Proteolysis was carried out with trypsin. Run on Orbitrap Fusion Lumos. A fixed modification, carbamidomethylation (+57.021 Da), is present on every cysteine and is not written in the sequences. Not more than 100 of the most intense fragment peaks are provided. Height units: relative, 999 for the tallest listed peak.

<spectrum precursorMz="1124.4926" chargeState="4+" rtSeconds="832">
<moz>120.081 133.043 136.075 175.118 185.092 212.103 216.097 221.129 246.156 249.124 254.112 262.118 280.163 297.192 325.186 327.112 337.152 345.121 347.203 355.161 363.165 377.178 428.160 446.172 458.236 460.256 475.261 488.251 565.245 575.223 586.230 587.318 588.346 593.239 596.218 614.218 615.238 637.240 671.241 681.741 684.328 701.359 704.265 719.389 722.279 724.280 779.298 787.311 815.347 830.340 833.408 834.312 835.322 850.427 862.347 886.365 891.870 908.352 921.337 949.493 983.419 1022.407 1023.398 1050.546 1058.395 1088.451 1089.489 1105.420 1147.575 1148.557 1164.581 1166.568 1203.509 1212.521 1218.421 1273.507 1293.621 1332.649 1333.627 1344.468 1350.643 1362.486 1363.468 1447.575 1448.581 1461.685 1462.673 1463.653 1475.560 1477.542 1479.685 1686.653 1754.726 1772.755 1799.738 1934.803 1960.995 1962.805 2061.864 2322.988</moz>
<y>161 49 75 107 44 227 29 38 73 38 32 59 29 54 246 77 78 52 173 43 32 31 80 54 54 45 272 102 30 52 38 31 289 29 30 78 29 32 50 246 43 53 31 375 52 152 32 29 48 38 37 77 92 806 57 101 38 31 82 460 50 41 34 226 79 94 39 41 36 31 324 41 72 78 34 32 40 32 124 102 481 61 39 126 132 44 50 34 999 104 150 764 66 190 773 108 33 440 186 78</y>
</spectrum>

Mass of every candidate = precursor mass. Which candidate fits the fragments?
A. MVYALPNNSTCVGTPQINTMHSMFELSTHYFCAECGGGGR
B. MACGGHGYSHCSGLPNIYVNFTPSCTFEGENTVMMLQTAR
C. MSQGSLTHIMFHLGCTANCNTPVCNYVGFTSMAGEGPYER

B: MACGGHGYSHCSGLPNIYVNFTPSCTFEGENTVMMLQTAR.

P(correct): 0.99
Fragment matches: 1475.560: b(14); 850.427: y(7); 1799.738: b(17); 1686.653: b(16); 1350.643: y(12); 949.493: y(8); 1962.805: b(18); 719.389: y(6); 1164.581: y(10); 588.346: y(5); 475.261: y(4); 325.186: int LPN; 681.741: b(13)++; 212.103: int PN; 1050.546: y(9); 2061.864: b(19); 347.203: y(3); 120.081: imm F; 1479.685: y(13); 1333.627: y(12)-NH3; 1934.803: a(18); 175.118: y(1); 488.251: int PNIY; 1344.468: b(13)-H2O; 1088.451: b(20)++; 835.322: b(16)-NH3++; 921.337: b(9); 1058.395: b(10); 614.218: b(6); 2322.988: b(21); 1212.521: b(22)++; 327.112: b(7)-H2O++; 834.312: b(8); 136.075: imm Y; 246.156: y(2); 1203.509: b(22)-H2O++; 1362.486: b(13); 262.118: int NF; 446.172: int TPSC; 458.236: y(4)-NH3; 701.359: int PNIYVN; 722.279: int PSCTFE; 345.121: int PSC; 1462.673: y(13)-NH3; 671.241: b(7); 133.043: imm C(cam); 185.092: int PS; 1461.685: y(13)-H2O; 1293.621: y(11); 891.870: b(17)-NH3++; 221.129: int FT-CO; 249.124: int FT; 833.408: y(7)-NH3; 1147.575: y(10)-NH3; 1218.421: b(11); 363.165: int NFT; 1332.649: y(12)-H2O; 587.318: int PNIYV; 593.239: int PSCTF; 216.097: int NT